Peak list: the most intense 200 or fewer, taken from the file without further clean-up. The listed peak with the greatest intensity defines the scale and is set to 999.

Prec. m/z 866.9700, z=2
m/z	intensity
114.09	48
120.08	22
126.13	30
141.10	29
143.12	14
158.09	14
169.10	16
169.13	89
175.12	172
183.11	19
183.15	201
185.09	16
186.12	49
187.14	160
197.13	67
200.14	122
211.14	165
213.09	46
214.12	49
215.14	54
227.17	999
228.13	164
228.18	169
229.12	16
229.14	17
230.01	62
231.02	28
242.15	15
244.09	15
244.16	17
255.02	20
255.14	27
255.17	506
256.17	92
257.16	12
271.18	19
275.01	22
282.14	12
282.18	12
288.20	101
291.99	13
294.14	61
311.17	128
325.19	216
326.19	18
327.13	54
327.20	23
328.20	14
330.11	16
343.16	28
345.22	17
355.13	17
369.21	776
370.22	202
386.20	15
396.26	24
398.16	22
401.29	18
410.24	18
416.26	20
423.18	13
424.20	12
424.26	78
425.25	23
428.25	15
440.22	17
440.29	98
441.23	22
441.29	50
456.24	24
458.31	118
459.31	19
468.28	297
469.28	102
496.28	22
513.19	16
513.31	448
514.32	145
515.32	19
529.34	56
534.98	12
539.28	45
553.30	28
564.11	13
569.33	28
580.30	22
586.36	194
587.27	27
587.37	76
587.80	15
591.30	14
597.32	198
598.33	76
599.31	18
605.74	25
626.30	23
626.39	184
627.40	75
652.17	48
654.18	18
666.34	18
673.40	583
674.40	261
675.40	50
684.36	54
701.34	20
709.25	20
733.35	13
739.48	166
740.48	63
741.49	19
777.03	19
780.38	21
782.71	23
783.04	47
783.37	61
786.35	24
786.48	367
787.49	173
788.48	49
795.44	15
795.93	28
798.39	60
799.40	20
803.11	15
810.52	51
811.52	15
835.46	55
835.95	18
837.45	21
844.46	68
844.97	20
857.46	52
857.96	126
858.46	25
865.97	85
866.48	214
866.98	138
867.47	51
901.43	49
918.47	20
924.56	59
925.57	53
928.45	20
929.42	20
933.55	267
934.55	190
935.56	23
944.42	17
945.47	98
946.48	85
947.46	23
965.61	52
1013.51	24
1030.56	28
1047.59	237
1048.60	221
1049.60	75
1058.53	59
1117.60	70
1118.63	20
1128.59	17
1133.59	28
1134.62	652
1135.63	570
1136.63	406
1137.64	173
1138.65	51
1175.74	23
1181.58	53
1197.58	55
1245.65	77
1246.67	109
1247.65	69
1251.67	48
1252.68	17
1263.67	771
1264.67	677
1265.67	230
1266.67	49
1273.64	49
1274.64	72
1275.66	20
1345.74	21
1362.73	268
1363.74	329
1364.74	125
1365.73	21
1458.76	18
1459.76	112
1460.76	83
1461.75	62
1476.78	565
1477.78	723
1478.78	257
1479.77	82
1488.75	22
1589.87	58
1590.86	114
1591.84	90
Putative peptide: [Acetyl]-TLNVESNFISGAGILR [high]
Modified residues: acetylation on the N-terminus
Calculated monoisotopic mass: 1731.9155 Da
Peak annotations: 120.08 is immonium F, 158.09 is y1-17, 175.12 is y1, 242.15 is int. AGI, 271.18 is y2-17, 288.20 is y2, 327.20 is int. LNV, 343.16 is int. NVE, 401.29 is y3, 456.24 is int. LNVE, 458.31 is y4, 459.31 is y4 M+1, 529.34 is y5, 586.36 is y6, 587.37 is y6 M+1, 599.31 is b5, 673.40 is y7, 674.40 is y7 M+1, 675.40 is y7 M+2, 786.48 is y8, 787.49 is y8 M+1, 788.48 is y8 M+2, 795.44 is y15^2+, 795.93 is y15^2+ M+1, 857.96 is prec-18^2+, 858.46 is prec-18^2+ M+1, 933.55 is y9, 934.55 is y9 M+1, 935.56 is y9 M+2, 1030.56 is y10-17, 1047.59 is y10, 1048.60 is y10 M+1, 1049.60 is y10 M+2, 1117.60 is y11-17, 1134.62 is y11, 1135.63 is y11 M+1, 1136.63 is y11 M+2, 1137.64 is y11 M+3, 1245.65 is y12-18, 1246.67 is y12-18 M+1, 1263.67 is y12, 1264.67 is y12 M+1, 1265.67 is y12 M+2, 1266.67 is y12 M+3, 1362.73 is y13, 1363.74 is y13 M+1, 1364.74 is y13 M+2, 1365.73 is y13 M+3, 1458.76 is y14-18, 1459.76 is y14-17, 1460.76 is y14-17 M+1, 1476.78 is y14, 1477.78 is y14 M+1, 1478.78 is y14 M+2, 1479.77 is y14 M+3, 1589.87 is y15

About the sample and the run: Derived from Homo sapiens. The protein sample was treated with trypsin for digestion. Fragmentation by HCD.